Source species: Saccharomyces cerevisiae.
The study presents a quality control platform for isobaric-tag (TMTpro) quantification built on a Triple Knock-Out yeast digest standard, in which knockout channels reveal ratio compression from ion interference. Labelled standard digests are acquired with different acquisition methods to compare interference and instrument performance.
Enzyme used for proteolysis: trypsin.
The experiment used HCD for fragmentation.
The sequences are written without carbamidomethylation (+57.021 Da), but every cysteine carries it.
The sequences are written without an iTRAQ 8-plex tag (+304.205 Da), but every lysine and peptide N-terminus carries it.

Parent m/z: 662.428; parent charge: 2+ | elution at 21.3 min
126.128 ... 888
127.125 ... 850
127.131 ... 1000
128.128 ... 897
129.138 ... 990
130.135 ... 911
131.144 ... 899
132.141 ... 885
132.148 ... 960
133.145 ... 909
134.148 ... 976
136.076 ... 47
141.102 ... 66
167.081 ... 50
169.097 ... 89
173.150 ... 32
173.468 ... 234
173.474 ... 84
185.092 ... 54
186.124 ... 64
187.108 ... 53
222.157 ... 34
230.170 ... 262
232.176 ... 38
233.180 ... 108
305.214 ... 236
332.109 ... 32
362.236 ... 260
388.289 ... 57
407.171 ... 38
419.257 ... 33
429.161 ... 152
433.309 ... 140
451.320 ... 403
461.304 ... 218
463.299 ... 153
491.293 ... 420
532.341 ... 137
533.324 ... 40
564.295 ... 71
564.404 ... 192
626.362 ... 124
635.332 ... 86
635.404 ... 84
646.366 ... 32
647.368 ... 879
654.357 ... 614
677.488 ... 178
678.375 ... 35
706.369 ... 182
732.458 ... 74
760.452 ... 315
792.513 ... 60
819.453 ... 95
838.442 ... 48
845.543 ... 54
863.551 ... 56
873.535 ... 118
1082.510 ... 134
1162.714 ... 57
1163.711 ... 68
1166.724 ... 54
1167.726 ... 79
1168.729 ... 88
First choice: GVADLIK
Confidence in the match: confident
Close rivals: none in contention
Modifications: only the fixed ones
Chemical formula: C46[13C]14H106N14[15N]2O16
Calculated monoisotopic mass: 1322.8383 Da
Matched intensity: 19%
Source protein: tRNA(Thr) (cytosine(32)-N(3))-methyltransferase (ABP140, Q08641)
Species: Saccharomyces cerevisiae
Order taken from the database: none
Peak identities: 647.368 b(4); 451.320 y(1); 760.452 b(5); 362.236 b(1); 305.214 whole tag; 461.304 b(2); 564.404 y(2); 677.488 y(3); 433.309 a(2); 532.341 b(3); 873.535 b(6); 732.458 a(5); 792.513 y(4); 863.551 y(5); 845.543 y(5)-18